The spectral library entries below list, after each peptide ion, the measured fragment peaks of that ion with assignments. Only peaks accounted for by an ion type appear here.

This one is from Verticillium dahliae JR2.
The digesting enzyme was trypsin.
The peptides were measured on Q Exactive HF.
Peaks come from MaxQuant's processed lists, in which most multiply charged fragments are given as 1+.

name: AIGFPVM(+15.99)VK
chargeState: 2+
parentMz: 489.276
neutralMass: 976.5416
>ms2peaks
    (120.081, 48) [Imm-F]
    (129.102, 31) [y1-H2O]
    (130.086, 5) [y1-NH3]
    (143.119, 6) [int IG-CO]
    (147.113, 15) [y1]
    (157.134, 100) [a2]
    (169.134, 7) [int PV-CO]
    (171.114, 4) [int IG]
    (185.129, 31) [b2]
    (197.129, 7) [int PV]
    (242.150, 22) [b3]
    (329.219, 3) [y3-CH4SO]
    (344.162, 20) [int PVM(+15.99)]
    (393.216, 18) [y3]
    (443.231, 7) [int PVM(+15.99)V]
    (492.285, 4) [y4]
    (525.340, 37) [y5-CH4SO]
    (585.346, 3) [b6]
    (589.339, 75) [y5]
    (729.429, 34) [y7-CH4SO]
    (736.406, 3) [y6]
    (793.429, 45) [y7]
How sure: secure, 99%